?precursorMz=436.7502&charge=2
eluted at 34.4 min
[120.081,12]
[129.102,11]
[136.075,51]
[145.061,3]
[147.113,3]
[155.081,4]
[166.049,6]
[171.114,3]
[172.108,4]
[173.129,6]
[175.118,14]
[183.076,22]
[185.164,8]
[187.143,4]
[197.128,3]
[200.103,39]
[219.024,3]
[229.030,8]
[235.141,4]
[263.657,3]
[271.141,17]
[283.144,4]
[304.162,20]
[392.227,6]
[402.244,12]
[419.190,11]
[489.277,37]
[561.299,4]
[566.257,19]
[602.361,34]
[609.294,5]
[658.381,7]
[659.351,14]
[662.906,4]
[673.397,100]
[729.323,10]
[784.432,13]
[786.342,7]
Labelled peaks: 171.114 -> int(GL) | 172.108 -> a2 | 175.118 -> y1 | 183.076 -> b2-NH3 | 200.103 -> b2 | 271.141 -> b3 | 392.227 -> y8-H2O(2+) | 402.244 -> y4 | 489.277 -> y5 | 602.361 -> y6 | 673.397 -> y7 | 784.432 -> y8-NH3
Best candidate: AQALSGLGR [99%]
Modifications: none; Elemental formula: C36H65N13O12; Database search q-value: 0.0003; Species: Homo sapiens; Observed mass: 871.486 Da; Residues whose order the peaks leave open: A1-Q2, G6-G8
Likely interfering peptide: SGYFDER (2+), giving 145.061 -> b2 | 304.162 -> y2 | 419.190 -> y3 | 566.257 -> y4 | 729.323 -> y5 | 786.342 -> y6

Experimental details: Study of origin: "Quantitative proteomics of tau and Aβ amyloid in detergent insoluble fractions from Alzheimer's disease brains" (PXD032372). The specimen is from Homo sapiens. Conditions of this sample: material: frontal cortex; clinical group: Alzheimer's disease. Enzyme used for proteolysis: trypsin. The instrument in this experiment was Orbitrap Eclipse; ions were fragmented by HCD.